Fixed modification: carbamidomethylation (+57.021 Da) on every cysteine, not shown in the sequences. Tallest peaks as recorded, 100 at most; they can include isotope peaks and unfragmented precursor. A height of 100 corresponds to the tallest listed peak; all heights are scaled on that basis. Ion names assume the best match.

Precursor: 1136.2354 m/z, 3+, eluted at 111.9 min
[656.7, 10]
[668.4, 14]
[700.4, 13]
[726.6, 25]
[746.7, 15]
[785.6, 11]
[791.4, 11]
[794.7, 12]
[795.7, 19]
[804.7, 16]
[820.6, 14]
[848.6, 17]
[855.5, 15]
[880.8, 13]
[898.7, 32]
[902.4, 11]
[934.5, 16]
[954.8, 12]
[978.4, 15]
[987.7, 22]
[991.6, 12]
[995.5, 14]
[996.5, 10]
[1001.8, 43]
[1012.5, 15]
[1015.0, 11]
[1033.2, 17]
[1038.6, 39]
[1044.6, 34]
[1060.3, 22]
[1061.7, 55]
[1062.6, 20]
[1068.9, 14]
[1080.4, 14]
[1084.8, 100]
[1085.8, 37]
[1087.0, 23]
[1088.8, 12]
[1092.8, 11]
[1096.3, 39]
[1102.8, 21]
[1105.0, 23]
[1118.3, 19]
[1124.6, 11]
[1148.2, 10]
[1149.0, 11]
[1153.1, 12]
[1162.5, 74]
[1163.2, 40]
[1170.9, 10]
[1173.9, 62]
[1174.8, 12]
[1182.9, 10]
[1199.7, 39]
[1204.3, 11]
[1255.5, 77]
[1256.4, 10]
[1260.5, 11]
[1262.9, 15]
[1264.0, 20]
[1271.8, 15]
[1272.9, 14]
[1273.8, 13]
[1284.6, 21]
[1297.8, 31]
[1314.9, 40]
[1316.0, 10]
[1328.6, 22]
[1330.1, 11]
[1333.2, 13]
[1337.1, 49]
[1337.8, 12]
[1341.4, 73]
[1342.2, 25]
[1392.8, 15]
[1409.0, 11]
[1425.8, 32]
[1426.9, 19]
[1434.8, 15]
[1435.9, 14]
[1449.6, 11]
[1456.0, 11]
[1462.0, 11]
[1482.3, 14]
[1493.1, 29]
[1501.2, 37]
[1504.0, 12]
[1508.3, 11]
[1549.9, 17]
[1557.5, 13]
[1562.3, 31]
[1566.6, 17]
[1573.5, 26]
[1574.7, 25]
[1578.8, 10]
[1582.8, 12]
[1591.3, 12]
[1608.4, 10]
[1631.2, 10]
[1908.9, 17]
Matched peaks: 726.6 y7, 987.7 y9 +FN, 1084.8 y10 +P, 1199.7 y11 +D, 1314.9 y12 +D, 1068.9 y20^2, 1173.9 y22^2 +PI, 1255.5 y23^2 +Y, 1337.1 y24^2 +Y, 934.5 y25^3 +K, 1501.2 y27^2 +SN, 1061.7 b8, 1271.8 b10 +PI, 1434.8 b11 +Y, 746.7 b12^2 +G, 1578.8 b13 +S, 954.8 b16^2 +SEL, 1105.0 b19^2 +GKD, 1162.5 b20^2 +D, 1341.4 b23^2 +PFN, 1631.2 b29^2, 1044.6 y28^3 or b8-NH3, 1062.6 b8 M+1, 1085.8 y10 M+1, 1272.9 b10 M+1, 1316.0 y12 M+1, 1435.9 b11 M+1
Call: LYESNKYYPIYGSSELGKDDPFNPAIALNK [0.99]
Mods: none; Chemical formula: C157H232N36O49; Precursor error: +2.2 ppm; Share of listed intensity explained: 43%; Bond coverage: 16 of 29; Taxon: Staphylococcus aureus; Measured neutral mass: 3405.684 Da

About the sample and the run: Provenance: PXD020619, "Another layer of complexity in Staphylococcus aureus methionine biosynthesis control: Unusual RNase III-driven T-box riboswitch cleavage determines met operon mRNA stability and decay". Organism: Staphylococcus aureus subsp. aureus str. Newman. Protein digestion was performed with trypsin. The technique used to fragment the peptides was CID. The fragment scans are low resolution (about ±0.5 m/z).